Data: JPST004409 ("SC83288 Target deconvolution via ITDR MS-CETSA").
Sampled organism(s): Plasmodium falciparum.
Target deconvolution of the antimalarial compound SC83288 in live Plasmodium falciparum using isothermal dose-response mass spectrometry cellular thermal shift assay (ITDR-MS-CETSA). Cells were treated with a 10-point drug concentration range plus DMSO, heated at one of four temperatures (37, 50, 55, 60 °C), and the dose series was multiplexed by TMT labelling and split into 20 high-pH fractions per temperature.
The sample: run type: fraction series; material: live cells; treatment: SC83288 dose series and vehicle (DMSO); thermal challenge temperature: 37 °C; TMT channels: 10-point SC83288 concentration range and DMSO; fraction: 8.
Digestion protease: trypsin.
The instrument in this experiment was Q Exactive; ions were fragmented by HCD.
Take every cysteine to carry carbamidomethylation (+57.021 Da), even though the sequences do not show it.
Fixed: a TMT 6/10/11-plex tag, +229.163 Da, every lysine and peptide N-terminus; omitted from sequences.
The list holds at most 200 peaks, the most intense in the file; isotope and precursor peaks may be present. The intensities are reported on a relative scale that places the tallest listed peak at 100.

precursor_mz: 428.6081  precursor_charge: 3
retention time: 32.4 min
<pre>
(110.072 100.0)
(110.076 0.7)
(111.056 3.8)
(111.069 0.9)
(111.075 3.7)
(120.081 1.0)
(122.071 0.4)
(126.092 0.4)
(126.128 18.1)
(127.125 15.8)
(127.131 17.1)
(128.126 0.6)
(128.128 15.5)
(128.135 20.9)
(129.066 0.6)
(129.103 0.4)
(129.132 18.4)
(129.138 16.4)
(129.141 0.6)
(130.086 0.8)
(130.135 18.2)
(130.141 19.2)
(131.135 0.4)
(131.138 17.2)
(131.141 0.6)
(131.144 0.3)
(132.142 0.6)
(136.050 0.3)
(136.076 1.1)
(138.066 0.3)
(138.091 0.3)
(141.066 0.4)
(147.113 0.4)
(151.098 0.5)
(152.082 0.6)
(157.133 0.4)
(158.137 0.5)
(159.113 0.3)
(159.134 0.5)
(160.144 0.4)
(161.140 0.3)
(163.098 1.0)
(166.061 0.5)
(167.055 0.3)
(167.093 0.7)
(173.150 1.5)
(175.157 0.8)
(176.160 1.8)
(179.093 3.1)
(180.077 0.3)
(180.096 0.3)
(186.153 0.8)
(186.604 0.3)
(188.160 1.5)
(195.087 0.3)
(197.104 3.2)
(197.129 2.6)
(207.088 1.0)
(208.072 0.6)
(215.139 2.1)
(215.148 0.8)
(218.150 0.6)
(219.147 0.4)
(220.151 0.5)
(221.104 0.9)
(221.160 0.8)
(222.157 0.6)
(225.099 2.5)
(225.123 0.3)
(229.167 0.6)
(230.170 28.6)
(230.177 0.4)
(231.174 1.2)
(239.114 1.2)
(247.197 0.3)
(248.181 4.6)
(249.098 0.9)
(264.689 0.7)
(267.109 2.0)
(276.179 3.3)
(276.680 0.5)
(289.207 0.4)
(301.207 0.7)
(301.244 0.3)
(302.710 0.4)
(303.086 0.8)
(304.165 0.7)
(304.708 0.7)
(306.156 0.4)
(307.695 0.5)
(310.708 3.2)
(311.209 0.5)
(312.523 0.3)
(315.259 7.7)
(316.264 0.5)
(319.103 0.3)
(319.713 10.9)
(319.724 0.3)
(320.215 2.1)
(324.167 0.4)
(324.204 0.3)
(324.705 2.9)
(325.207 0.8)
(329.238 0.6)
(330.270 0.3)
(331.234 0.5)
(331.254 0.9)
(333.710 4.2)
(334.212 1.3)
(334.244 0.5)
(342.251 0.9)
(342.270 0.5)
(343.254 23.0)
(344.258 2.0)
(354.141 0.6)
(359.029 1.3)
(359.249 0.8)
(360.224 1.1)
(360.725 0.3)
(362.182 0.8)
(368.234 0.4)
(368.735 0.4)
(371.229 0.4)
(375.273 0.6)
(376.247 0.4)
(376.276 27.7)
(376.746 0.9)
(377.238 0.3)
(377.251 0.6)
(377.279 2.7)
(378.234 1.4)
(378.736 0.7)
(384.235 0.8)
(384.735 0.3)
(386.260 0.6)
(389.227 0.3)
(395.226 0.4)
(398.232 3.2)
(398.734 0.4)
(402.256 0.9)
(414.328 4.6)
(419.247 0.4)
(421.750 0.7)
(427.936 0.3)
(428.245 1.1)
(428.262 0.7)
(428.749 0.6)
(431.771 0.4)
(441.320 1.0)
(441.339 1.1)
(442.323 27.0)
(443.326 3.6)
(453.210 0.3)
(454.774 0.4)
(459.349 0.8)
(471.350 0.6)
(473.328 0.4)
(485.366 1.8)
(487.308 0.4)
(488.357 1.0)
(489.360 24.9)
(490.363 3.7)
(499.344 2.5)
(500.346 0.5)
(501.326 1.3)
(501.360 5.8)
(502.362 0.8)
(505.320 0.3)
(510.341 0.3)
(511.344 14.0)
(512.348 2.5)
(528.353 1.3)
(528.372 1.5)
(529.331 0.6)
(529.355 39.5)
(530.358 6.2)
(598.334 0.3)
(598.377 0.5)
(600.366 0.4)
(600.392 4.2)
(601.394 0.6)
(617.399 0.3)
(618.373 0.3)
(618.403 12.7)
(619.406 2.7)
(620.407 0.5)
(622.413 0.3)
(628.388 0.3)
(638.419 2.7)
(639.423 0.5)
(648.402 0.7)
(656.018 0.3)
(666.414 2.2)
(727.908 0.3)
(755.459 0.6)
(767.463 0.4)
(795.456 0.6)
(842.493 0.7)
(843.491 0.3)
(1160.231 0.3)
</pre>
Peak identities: 376.276 y1, 489.360 y2, 618.403 y3, 755.459 y4, 378.234 y4^2, 842.493 y5, 421.750 y5^2, 343.254 b1, 442.323 b2, 529.355 b3, 666.414 b4, 333.710 b4^2, 795.456 b5, 398.232 b5^2, 454.774 b6^2, 359.249 y1-17, 471.350 y2-18, 600.392 y3-18, 511.344 b3-18, 648.402 b4-18, 324.705 b4-18^2, 389.227 b5-18^2, 315.259 a1, 414.328 a2, 501.360 a3, 638.419 a4, 767.463 a5, 197.104 int. SH-28, 207.088 int. SH-18, 225.099 int. SH, 239.114 int. HE-28, 249.098 int. HE-18, 267.109 int. HE, 306.156 int. VSH-18, 324.167 int. VSH, 354.141 int. SHE, 453.210 int. VSHE, 110.072 Imm-H, 230.170 intact tag, 126.128 reporter ion, 127.125 reporter ion, 127.131 reporter ion, 128.126 reporter ion, 128.128 reporter ion, 128.135 reporter ion, 129.132 reporter ion, 129.138 reporter ion, 129.141 reporter ion, 130.135 reporter ion, 130.141 reporter ion, 131.135 reporter ion, 131.138 reporter ion, 131.141 reporter ion, 131.144 reporter ion, 132.142 reporter ion M+1, 231.174 intact tag M+1, 316.264 a1 M+1, 325.207 b4-18^2 M+1, 334.212 b4^2 M+1, 344.258 b1 M+1, 378.736 y4^2 M+1, 398.734 b5^2 M+1, 443.326 b2 M+1, 490.363 y2 M+1, 502.362 a3 M+1, 512.348 b3-18 M+1, 530.358 b3 M+1, 601.394 y3-18 M+1, 619.406 y3 M+1, 620.407 y3 M+2, 639.423 a4 M+1, 843.491 y5 M+1
Rank 1: LVSHELK (99%)
Monoisotopic mass: 1282.8015 Da; Precursor mass error: +0.8 ppm; Share of listed intensity explained: 83%; Bonds covered: 6 of 6; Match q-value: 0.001; Precursor neutral mass: 1282.802 Da; Stretches of unproven order: none